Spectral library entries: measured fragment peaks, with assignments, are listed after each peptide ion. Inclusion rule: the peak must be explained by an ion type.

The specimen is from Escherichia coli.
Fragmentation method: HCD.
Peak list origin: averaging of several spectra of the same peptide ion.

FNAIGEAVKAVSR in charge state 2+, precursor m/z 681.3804
  916.521	100.0 [y9+]
  120.081	76.7 [Imm-F]
  333.155	74.5 [b3+]
  262.119	47.1 [b2+]
  1029.608	22.4 [y10+]
  730.457	21.0 [y7+]
  157.133	18.8 [internal AI-CO]
  515.306	16.4 [y10++]
  175.119	15.9 [y1+]
  560.352	14.2 [y5+]
  607.847	13.1 [y12++]
  672.869	13.0 [parent-NH3++]
  432.257	12.2 [y4+]
  659.422	10.9 [y6+]
  458.765	10.8 [y9++]
  185.129	9.9 [internal AI]
  418.245	8.8 [a4+]
  262.151	8.5 [y2+]
  102.055	6.9 [Imm-E]
  446.239	5.3 [b4+]
  672.374	5.3 [parent-H2O++]
  258.146	5.2 [internal AVS]
  245.093	4.9 [b2-NH3+]
Chance of being right: 99%

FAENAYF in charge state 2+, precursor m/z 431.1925
  166.086	100.0 [y1+]
  533.235	26.9 [b5+]
  462.199	16.4 [b4+]
  219.113	14.2 [b2+]
  191.118	11.9 [a2+]
  348.155	9.2 [b3+]
  505.241	7.0 [a5+]
  329.149	6.8 [y2+]
  445.171	5.6 [b4-NH3+]
  516.210	4.9 [b5-NH3+]
Chance of being right: 99%